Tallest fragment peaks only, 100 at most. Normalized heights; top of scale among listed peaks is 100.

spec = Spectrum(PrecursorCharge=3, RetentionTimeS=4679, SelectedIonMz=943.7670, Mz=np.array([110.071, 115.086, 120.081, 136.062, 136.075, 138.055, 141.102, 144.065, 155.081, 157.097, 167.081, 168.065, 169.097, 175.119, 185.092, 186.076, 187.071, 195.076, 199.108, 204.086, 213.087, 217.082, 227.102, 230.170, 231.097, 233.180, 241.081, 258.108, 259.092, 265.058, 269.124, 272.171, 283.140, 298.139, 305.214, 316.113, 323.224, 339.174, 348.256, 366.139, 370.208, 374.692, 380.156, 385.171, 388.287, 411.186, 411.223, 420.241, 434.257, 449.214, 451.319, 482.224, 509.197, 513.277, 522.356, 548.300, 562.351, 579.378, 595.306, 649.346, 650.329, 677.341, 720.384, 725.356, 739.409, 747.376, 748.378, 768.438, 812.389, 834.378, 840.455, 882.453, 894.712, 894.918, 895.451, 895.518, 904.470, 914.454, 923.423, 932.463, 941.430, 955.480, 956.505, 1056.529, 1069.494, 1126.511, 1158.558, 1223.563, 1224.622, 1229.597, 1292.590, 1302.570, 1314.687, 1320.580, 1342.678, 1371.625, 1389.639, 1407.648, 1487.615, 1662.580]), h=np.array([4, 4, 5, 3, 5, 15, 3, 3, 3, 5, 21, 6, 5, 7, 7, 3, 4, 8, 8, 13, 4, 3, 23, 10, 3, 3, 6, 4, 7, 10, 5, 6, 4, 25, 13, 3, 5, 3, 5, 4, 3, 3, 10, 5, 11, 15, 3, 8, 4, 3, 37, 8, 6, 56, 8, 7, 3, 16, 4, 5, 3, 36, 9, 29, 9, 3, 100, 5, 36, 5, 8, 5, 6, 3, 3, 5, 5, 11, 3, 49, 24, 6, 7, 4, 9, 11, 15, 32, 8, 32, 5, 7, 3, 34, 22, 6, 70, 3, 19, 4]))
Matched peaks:
y1+ +R 175.119
y2+ +P 272.171
y5+ +GPS 513.277
y7+ +PD 725.356
y8+ +S 812.389
y9+ +E 941.430
y10+ +Q 1069.494
y11+ +G 1126.511
y12+ +P 1223.563
y14+ +PS(+79.97) 1487.615
b1+ +(+304.21)-D 420.241
b2+ +Q 548.300
b3+ +E 677.341
b4+ +A 748.378
b6+ +PS 932.463
b8+ +PE 1158.558
b9+ +A 1229.597
b10+ +L 1342.678
y9-H2O+ 923.423
y13-H3PO4+ 1292.590
y14-H3PO4+ 1389.639
b6-H2O+ 914.454
a3+ 649.346
a4+ 720.384
a6+ 904.470
a10+ 1314.687
internal AP-CO 141.102
internal PG 155.081
internal PS-CO 157.097
internal PS-H2O 167.081
internal AP 169.097
internal PS 185.092
internal PE-CO 199.108
internal PD 213.087
internal ES 217.082
internal PE 227.102
internal QE 258.108
internal PS(+79.97) 265.058
internal PGQ 283.140
internal EAP 298.139
internal EAPS 385.171
internal PSPE 411.186
internal PEAL 411.223
internal PSPEA 482.224
internal PSPEAL 595.306
cleaved tag 305.214
Proposed peptides:
#1 (+304.21)-DQEAPSPEALPS(+79.97)PGQESPDGPSPR (confidence 99%)
Modified residues: a TMTpro tag on the N-terminus and phosphorylation on S12
Elemental formula: C110[13C]7H183N30[15N]2O47P
Mass error: -1.2 ppm
Share of listed intensity explained: 68%
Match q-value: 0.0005
Source protein: Striated muscle-specific serine/threonine-protein kinase (Speg, Q63638)
Species: Rattus norvegicus
Observed mass: 2828.279 Da

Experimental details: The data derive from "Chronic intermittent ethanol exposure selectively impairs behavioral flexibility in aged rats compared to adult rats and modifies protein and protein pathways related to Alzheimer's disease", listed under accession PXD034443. The material is from Rattus norvegicus. Recorded for this sample: material: hippocampus; time: aged (70 weeks old at start); extract: phosphopeptide enrichment; tmt mix: ethanol gavage and water gavage rats; fraction: 11. Digestion protease: trypsin. Spectra from Q Exactive HF.